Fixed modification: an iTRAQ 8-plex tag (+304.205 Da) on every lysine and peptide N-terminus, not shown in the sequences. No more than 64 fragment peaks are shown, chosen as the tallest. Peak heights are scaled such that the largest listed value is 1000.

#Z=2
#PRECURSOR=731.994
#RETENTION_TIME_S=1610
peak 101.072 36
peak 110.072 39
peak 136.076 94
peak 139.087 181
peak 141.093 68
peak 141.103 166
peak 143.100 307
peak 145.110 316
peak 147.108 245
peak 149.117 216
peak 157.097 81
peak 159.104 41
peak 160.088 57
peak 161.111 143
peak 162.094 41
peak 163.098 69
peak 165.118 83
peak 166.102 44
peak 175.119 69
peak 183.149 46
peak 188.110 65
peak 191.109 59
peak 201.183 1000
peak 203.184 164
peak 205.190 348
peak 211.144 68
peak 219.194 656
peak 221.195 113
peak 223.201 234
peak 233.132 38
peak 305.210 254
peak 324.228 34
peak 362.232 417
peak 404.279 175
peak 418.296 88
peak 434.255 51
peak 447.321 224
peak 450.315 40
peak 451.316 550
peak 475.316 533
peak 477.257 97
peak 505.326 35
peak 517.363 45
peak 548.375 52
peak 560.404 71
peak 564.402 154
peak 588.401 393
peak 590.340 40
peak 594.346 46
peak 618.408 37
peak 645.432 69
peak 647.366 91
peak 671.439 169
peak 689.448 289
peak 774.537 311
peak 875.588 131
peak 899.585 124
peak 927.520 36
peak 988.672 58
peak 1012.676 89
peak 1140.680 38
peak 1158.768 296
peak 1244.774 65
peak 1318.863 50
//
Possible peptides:
#1 GLITPIIK, 0.99
Mods: only the fixed ones | Molecular formula: C55[13C]14H123N15[15N]2O16 | Intensity explained: 37% | Cleavages seen: 6 of 7 | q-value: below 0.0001 | Protein match: Dihydrolipoamide acetyltransferase component of pyruvate dehydrogenase complex (A0A3Q1GUR3) | Location: 366-373 | Species: Acanthochromis polyacanthus | Neutral mass: 1461.973 Da | Order not shown by the fragments: P5-I6
Fragment assignments: 451.316 = y1 +K, 564.402 = y2 +I, 774.537 = y4 +PI, 875.588 = y5 +T, 988.672 = y6 +I, 362.232 = b1 +G, 475.316 = b2 +L, 588.401 = b3 +I, 689.448 = b4 +T, 899.585 = b6 +PI, 1012.676 = b7 +I, 671.439 = b4-18, 447.321 = a2, 560.404 = a3, 324.228 = internal-PII, 305.210 = tag ion

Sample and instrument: This sample is of Acanthochromis polyacanthus origin. The sample: material: whole brain; time: juvenile, 5 weeks old; extract: protein, tryptic peptides, SCX fractionated; mixed channels: control and elevated CO2 (short-term, long-term, inter-generational) for sensitive and tolerant parental phenotypes. The protease here was trypsin. Analysis was carried out on Q Exactive HF.